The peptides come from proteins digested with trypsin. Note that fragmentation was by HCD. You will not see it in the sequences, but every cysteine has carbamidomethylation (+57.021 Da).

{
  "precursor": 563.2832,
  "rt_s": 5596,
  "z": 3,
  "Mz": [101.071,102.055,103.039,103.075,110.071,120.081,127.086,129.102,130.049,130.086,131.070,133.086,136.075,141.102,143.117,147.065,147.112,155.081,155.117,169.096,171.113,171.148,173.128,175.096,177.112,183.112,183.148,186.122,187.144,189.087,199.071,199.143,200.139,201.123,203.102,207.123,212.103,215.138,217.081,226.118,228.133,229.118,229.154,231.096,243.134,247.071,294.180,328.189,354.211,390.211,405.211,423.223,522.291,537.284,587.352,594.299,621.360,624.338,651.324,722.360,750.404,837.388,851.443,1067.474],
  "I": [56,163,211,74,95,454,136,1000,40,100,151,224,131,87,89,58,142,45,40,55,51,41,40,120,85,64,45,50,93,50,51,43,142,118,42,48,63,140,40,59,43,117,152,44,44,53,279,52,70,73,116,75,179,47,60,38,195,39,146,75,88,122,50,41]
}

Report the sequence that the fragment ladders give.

The precursor ion at m/z 563.2832 carries charge 3+, so its neutral mass is 1686.828 Da.

Beginning at water plus a proton (19.018), read the y ions from the C-terminus:
y1 147.112: +128.094 = K
y2 294.180: +147.068 = F
y3 423.223: +129.043 = E
y4 522.291: +99.068 = V
y5 621.360: +99.069 = V
y6 750.404: +129.044 = E
y7 851.443: +101.039 = T
The last y ion falls 836.39 short of MH+, which corresponds to a gap, not read here

b series, read from the N-terminus, starting from a proton (1.007):
b2 186.122: +185.115 = maybe G + K; order not shown
b4 390.211: +204.089 = maybe F + G; order not shown
b5 537.284: +147.073 = F
b6 594.299: +57.015 = G
b7 651.324: +57.025 = G
b8 722.360: +71.036 = A
b9 837.388: +115.028 = D
b11 1067.474: +230.086 = maybe E + T; order not shown

From these steps alone: [185.115][204.089]FGGADTEVVEFK.

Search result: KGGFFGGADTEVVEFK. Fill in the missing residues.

- KG: calculated 185.116, observed 185.115
- GF: calculated 204.090, observed 204.089
Its calculated mass is 1686.825 Da, and the precursor gives 1686.828.

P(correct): 99%
Peak labels: 147.112: y1, 294.180: y2, 423.223: y3, 522.291: y4, 621.360: y5, 750.404: y6, 851.443: y7, 186.122: b2, 390.211: b4, 537.284: b5, 594.299: b6, 651.324: b7, 722.360: b8, 837.388: b9, 1067.474: b11, 129.102: y1-H2O, 130.086: y1-NH3, 405.211: y3-H2O, 169.096: b2-NH3, 226.118: b3-NH3, 328.189: internal EVV, 102.055: imm(E), 120.081: imm(F)